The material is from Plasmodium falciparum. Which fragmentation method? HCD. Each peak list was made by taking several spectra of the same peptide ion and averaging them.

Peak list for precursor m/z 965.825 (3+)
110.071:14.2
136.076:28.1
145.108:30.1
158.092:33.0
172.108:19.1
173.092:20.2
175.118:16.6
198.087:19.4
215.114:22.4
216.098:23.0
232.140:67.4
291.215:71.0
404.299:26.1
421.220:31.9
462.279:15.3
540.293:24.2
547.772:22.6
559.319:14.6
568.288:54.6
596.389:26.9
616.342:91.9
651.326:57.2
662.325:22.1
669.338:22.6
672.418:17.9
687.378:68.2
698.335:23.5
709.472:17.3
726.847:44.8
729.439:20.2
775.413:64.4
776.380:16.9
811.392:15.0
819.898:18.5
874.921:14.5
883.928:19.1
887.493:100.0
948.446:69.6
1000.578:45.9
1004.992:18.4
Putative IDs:
* [+144.1021]-FEFTPGRDTAEGVSQELISAGLVDGR (near certain, 99%)
Cleavages seen: 16 of 25
Ions assigned:
mz,ion
145.108,cleaved tag
158.092,y_1-NH3
173.092,internal-TA
175.118,y_1
198.087,internal-SQ-H2O
215.114,y_2-NH3
216.098,internal-SQ
232.140,y_2
421.220,b_2
540.293,a_3
547.772,b_8^2+
559.319,y_5
568.288,b_3
616.342,y_6
651.326,b_4-H2O
669.338,b_4
687.378,y_7
698.335,b_11^2+
726.847,b_12^2+
776.380,b_13^2+
819.898,b_14^2+
874.921,b_15-H2O^2+
883.928,b_15^2+
887.493,y_9
948.446,b_16^2+
1000.578,y_10
1004.992,b_17^2+